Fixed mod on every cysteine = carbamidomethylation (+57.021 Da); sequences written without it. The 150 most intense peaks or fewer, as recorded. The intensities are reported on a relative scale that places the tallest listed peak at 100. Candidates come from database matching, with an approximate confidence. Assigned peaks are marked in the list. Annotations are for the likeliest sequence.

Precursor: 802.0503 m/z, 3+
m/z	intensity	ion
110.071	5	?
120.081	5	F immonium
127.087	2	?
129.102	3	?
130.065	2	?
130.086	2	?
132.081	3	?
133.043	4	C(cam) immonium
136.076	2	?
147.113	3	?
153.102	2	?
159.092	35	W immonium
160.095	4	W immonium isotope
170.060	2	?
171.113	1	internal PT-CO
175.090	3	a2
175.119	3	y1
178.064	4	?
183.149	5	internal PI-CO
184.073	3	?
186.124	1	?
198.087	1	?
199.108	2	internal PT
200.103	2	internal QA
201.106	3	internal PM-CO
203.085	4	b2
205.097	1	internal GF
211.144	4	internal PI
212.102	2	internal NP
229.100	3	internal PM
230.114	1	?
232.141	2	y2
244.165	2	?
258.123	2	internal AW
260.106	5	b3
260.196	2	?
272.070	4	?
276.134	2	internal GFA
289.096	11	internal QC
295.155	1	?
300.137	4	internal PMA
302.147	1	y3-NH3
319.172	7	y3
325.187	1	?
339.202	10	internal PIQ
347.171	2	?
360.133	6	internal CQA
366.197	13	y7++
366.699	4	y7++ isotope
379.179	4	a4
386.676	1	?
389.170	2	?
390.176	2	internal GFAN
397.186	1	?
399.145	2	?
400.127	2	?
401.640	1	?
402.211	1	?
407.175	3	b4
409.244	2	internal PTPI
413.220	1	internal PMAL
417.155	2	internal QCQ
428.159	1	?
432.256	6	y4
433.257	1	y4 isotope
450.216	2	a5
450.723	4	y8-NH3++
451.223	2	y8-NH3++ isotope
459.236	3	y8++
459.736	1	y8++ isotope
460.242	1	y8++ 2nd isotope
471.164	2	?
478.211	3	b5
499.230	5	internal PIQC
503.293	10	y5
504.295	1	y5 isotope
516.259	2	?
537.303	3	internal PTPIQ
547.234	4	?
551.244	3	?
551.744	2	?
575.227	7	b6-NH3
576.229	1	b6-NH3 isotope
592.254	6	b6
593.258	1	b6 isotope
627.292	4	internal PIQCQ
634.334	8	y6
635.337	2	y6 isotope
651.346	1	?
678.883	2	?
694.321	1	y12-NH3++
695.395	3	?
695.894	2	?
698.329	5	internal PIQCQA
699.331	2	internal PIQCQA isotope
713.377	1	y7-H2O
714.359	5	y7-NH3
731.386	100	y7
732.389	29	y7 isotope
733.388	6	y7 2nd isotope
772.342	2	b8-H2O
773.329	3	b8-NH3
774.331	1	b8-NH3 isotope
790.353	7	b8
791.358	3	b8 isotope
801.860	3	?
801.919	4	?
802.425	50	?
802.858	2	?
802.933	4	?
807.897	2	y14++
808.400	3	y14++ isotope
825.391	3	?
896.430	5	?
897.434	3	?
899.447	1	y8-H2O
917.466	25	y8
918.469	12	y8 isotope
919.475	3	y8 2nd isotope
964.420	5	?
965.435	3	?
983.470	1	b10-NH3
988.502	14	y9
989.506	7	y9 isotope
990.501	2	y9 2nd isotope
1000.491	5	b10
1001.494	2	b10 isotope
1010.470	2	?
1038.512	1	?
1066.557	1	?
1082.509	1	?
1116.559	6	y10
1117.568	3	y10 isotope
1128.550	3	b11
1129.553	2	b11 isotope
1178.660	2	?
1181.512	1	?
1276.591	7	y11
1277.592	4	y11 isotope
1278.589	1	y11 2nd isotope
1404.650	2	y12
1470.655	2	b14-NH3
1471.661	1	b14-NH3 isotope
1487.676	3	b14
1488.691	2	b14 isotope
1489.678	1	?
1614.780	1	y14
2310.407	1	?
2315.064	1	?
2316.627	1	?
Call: AMGFANPTPIQCQAWPMALSGR
ID confidence: 99%
Not ruled out: none in contention
Mods: only the fixed ones | Calculated mass: 2403.1286 Da | Precursor error: +0.2 ppm | Bond coverage: 18 of 21 | Protein match: ATP-dependent RNA helicase DBP2-A (A0A0F7SPJ4) | Observed mass: 2403.129 Da | Stretches of unproven order: A1-M2, P7-T8, P9-I10

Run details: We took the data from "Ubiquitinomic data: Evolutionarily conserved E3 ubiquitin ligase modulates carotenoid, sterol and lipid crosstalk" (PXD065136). Species: Phaffia rhodozyma. The sample: strain: CBS 6938; material: cells; time: 12 h culture; extract: K-ε-GG ubiquitin remnant peptide enrichment. Peptides were produced with trypsin as the protease. Data were collected with HCD fragmentation on Q Exactive HF-X.